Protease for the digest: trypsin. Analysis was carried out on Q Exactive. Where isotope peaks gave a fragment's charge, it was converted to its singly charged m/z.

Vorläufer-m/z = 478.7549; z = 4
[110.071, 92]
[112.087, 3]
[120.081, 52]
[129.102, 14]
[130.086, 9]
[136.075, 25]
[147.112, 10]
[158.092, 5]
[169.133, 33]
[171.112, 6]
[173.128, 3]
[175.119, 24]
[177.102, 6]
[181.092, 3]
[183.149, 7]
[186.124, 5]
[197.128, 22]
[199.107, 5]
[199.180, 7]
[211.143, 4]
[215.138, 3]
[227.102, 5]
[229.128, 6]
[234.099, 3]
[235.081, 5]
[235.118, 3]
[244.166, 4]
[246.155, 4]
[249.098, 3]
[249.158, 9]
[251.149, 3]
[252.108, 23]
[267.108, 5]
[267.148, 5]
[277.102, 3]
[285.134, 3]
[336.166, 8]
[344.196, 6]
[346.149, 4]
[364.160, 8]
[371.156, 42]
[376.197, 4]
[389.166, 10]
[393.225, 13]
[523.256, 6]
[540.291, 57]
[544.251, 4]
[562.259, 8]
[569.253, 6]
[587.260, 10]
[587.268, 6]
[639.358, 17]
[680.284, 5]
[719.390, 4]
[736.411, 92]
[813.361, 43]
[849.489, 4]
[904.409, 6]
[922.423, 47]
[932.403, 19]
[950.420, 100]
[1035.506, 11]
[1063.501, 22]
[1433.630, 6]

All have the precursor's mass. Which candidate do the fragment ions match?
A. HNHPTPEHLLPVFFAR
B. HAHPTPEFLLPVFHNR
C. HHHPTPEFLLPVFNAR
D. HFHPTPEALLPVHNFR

Select A (HNHPTPEHLLPVFFAR). Matched b and y ion counts: 13 for A, 1 for B, 2 for C and 2 for D.

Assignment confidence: 0.99
Ion assignments: 110.071 imm H, 112.087 imm R-NH3, 120.081 imm F, 158.092 y1-NH3, 169.133 internal PV-CO, 171.112 internal PT-CO, 175.119 y1, 183.149 internal LP-CO, 197.128 internal PV, 199.107 internal PT, 211.143 internal LP, 227.102 internal PE, 229.128 y2-NH3, 234.099 b2-H2O, 235.081 b2-NH3, 235.118 internal HP, 246.155 y2, 249.098 internal EH-H2O, 251.149 internal HL, 252.108 b2, 267.108 internal EH, 285.134 b5-H2O(2+), 336.166 internal HPT, 344.196 internal PVF, 346.149 internal PEH-H2O, 364.160 internal PEH, 371.156 b3-H2O, 376.197 y3-NH3, 389.166 b3, 393.225 y3, 540.291 y4, 562.259 internal PTPEH, 569.253 b5-H2O, 587.268 b5, 639.358 y5, 719.390 y6-NH3, 736.411 y6, 813.361 b7, 849.489 y7, 922.423 a8, 932.403 b8-H2O, 950.420 b8, 1035.506 a9, 1063.501 b9